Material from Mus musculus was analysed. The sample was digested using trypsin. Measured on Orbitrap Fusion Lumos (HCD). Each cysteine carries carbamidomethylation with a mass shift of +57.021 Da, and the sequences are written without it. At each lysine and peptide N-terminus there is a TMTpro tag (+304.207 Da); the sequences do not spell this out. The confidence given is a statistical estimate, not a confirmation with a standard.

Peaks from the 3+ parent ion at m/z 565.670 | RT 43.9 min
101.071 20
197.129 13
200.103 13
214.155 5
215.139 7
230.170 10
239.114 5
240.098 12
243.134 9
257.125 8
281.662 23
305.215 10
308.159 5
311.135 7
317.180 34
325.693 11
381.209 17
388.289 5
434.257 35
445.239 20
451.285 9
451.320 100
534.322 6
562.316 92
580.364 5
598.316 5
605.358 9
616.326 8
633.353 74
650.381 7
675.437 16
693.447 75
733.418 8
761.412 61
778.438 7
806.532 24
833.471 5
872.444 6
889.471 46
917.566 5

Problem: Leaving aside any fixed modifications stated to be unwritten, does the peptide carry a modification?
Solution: No.

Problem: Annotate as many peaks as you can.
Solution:
101.071 imm(Q)
200.103 int(QA)
215.139 int(IE-CO)
243.134 int(IE)
257.125 int(QQ)
305.215 tag ion
434.257 b1
451.320 y1
534.322 a2
562.316 b2
605.358 a3
616.326 b3-NH3
633.353 b3
675.437 y3-H2O
693.447 y3
733.418 a4
761.412 b4
806.532 y4
872.444 b5-NH3
889.471 b5
917.566 y5-NH3

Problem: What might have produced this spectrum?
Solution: EQAQQIELK
Est. probability: 99%
Could also be: none

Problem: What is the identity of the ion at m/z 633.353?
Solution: Assignment for m/z 633.353: b3, i.e. the first 3 residues (EQA), charge 1+.